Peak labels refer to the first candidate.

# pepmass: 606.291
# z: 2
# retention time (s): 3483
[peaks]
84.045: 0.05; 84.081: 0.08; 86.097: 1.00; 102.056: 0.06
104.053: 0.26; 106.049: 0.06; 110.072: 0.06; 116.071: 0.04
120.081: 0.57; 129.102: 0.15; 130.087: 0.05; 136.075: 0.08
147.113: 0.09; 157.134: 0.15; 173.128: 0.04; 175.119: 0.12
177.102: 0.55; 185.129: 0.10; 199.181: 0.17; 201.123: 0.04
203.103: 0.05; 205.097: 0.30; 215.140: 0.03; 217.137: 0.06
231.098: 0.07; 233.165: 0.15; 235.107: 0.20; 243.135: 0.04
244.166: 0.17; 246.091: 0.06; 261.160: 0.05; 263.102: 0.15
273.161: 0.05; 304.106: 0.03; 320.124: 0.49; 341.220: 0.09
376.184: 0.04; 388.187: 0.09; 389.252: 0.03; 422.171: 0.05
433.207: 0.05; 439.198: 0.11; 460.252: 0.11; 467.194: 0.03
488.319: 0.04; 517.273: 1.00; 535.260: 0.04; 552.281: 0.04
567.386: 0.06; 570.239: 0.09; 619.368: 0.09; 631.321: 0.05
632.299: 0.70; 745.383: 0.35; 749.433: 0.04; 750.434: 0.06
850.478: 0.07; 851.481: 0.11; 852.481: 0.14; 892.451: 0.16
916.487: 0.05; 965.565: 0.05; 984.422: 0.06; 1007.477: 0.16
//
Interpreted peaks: 175.119: y1 | 460.252: y4 | 517.273: y5 | 632.299: y6 | 745.383: y7 | 892.451: y8 | 1007.477: y9 | 205.097: b2 | 320.124: b3 | 467.194: b4 | 177.102: a2 | 439.198: a4 | 233.165: int. FL-CO | 235.107: int. FD-CO | 261.160: int. FL | 263.102: int. FD | 376.184: int. DFL | 433.207: int. FLN[Deamidated]G | 86.097: imm L/I | 120.081: imm F
Putative peptide: GFDFLN[Deamidated]GPSTR
Assignment confidence: 0.99
Modified residues: deamidation on N6
Matched intensity: 65%
Bond coverage: 7 of 10
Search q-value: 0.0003
Measured neutral mass: 1210.567 Da

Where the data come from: This sample is of Maribacter sp. MAR_2009_72 origin. Digestion was done with trypsin. Tandem mass spectra were obtained on Q Exactive HF by means of HCD fragmentation.